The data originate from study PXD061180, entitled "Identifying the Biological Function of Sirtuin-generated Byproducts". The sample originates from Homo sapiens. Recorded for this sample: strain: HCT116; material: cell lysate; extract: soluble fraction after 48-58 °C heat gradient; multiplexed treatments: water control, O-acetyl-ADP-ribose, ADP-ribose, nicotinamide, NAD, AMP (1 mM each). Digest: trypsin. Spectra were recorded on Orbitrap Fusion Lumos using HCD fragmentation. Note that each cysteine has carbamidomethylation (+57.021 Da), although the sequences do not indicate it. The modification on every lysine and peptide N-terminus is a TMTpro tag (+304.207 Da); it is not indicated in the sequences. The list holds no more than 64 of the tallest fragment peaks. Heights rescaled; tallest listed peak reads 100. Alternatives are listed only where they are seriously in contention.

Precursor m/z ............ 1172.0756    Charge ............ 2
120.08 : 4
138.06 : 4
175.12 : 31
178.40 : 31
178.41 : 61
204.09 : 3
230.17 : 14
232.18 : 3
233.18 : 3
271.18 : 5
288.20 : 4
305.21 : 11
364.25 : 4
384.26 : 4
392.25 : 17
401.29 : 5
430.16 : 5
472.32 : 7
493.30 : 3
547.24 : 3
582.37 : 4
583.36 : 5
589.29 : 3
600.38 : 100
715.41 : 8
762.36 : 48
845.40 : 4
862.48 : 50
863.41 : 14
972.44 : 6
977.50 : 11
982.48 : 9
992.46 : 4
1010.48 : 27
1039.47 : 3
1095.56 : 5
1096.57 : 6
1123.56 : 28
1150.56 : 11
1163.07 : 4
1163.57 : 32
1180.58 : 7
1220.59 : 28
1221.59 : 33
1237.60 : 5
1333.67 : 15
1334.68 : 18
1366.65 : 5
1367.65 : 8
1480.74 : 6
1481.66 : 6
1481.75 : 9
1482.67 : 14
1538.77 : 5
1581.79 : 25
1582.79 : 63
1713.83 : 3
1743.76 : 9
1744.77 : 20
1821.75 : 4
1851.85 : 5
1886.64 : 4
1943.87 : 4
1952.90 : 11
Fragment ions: 120.08 is Imm-F, 175.12 is y1, 271.18 is y2-NH3, 288.20 is y2, 305.21 is tag ion, 364.25 is a1, 384.26 is y3-NH3, 392.25 is b1, 401.29 is y3, 472.32 is y4, 493.30 is b2, 583.36 is y5-NH3, 600.38 is y5, 715.41 is y6, 762.36 is b5, 845.40 is b6-H2O, 862.48 is y7, 863.41 is b6, 977.50 is y8, 982.48 is a7, 992.46 is b7-H2O, 1010.48 is b7, 1095.56 is a8, 1096.57 is a8 isotope, 1123.56 is b8, 1163.07 is precursor-H2O^2, 1163.57 is y10, 1180.58 is b9, 1220.59 is y11, 1221.59 is y11 isotope, 1237.60 is b10, 1333.67 is y12, 1334.68 is y12 isotope, 1366.65 is b11, 1367.65 is b11 isotope, 1480.74 is y13, 1481.66 is b12, 1481.75 is y13 isotope, 1581.79 is y14, 1743.76 is b14
Candidate: STN(-17.03)GDTFLGGEDFDQALLR, 0.70
Neutral mass: 2342.137 Da